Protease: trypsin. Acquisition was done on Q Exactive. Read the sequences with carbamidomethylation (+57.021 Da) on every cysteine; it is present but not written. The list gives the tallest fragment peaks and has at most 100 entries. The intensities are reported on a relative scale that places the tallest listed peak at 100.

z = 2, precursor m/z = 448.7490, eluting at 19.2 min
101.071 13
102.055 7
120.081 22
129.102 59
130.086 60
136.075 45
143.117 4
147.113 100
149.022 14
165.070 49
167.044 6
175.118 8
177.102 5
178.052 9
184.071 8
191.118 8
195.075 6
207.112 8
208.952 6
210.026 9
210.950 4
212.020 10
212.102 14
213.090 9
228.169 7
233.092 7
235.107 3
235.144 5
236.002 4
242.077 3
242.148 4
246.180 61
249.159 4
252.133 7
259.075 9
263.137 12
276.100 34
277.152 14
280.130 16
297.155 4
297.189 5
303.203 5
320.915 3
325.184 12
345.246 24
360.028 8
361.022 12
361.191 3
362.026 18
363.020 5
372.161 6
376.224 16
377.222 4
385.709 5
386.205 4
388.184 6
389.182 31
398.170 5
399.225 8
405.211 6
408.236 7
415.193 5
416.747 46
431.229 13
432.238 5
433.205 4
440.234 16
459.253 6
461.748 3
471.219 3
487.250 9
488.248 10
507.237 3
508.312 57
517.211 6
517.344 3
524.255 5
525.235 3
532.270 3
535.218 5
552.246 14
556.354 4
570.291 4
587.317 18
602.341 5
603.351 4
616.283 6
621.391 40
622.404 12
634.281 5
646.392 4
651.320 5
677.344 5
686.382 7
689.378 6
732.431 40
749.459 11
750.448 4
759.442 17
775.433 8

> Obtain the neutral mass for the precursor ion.
895.483 Da, from (m/z − 1.00728) × 2.

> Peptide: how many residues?
The peptide has 7 residues.

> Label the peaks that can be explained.
y1 147.113
y2 246.180
y3 345.246
y4 508.312
y5 621.391
y6 749.459
b2 276.100
b3 389.182
b4 552.246
b5 651.320
y1-H2O 129.102
y1-NH3 130.086
y2-H2O 228.169
y6-NH3 732.431
b2-CH4SO 212.102
b2-NH3 259.075
b3-CH4SO 325.184
b3-NH3 372.161
b4-CH4SO 488.248
b4-NH3 535.218
b5-CH4SO 587.317
b5-NH3 634.281
b6-CH4SO 686.382
a3 361.191
a4 524.255
prec-CH4SO^2 416.747
prec-NH3^2 440.234
internal YV-CO 235.144
internal QI 242.148
internal IY-CO 249.159
internal YV 263.137
internal IY 277.152
internal IYV 376.224
internal QIY 405.211
imm. Q 101.071
imm. Y 136.075

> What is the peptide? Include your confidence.
M(ox)QIYVVK
Estimated confidence: confident
Also possible: none in contention

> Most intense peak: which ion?
For m/z 147.113, the assignment is y1: the last residue (K), charge 1+.

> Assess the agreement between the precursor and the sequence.
Referenced to the computed m/z of 448.7491, the error is -0.3 ppm.

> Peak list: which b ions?
b2, b3, b4 and b5.

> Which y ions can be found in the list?
y1, y2, y3, y4, y5 and y6.